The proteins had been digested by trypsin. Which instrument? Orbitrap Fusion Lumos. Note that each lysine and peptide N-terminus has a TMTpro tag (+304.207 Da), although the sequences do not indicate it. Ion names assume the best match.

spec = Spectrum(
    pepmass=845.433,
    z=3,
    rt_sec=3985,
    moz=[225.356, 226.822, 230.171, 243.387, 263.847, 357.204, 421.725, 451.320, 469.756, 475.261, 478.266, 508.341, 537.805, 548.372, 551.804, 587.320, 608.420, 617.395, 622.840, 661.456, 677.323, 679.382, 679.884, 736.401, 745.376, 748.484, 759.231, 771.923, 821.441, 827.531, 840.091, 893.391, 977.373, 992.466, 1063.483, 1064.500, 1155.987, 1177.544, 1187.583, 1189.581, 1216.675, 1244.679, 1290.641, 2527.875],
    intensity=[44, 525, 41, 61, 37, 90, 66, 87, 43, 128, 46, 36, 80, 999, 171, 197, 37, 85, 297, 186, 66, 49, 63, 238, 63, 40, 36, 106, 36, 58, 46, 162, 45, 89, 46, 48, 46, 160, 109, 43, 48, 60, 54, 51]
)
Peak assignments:
m/z 475.261: y4
m/z 677.323: y6 +SD
m/z 893.391: y8 +SE
m/z 992.466: y9 +V
m/z 1177.544: y11 +NA
m/z 1290.641: y12 +I
m/z 357.204: b3 2+ +RHD
m/z 421.725: b4 2+ +E
m/z 478.266: b5 2+ +I
m/z 551.804: b6 2+ +F
m/z 587.320: b7 2+ +A
m/z 1244.679: b8 +A
m/z 622.840: b8 2+
m/z 679.382: b9 2+ +I
m/z 736.401: b10 2+ +N
m/z 771.923: b11 2+ +A
m/z 469.756: b5-NH3 2+
m/z 1216.675: a8
m/z 679.884: b9 2+ 13C
Peptide: RHDEIFAAINAVSESDAQTR
ID confidence: confident, 99%
Modifications: only the fixed ones | Monoisotopic mass: 2533.2846 Da | Cleavages seen: 12 of 19 | Neutral mass: 2533.277 Da